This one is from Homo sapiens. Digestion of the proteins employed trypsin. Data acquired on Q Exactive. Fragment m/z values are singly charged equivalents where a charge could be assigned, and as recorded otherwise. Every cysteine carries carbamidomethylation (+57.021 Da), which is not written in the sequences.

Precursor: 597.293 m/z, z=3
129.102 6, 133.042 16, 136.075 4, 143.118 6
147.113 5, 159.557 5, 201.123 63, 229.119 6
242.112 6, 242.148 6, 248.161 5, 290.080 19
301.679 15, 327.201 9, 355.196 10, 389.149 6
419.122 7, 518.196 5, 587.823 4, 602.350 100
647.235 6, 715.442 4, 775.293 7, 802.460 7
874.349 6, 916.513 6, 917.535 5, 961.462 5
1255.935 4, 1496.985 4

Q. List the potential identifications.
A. DICEEQVNSLPGSITK
ID confidence: 99%

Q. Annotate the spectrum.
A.
* 147.113 = y1 +K
* 248.161 = y2 +T
* 602.350 = y6
* 301.679 = y6 2+
* 715.442 = y7 +L
* 802.460 = y8 +S
* 916.513 = y9 +N
* 229.119 = b2 +DI
* 389.149 = b3 +C
* 518.196 = b4 +E
* 647.235 = b5 +E
* 775.293 = b6 +Q
* 129.102 = y1-H2O
* 201.123 = a2
* 242.112 = int PGS
* 290.080 = int CE
* 355.196 = int SLPG
* 419.122 = int CEE
* 133.042 = imm. C(cam)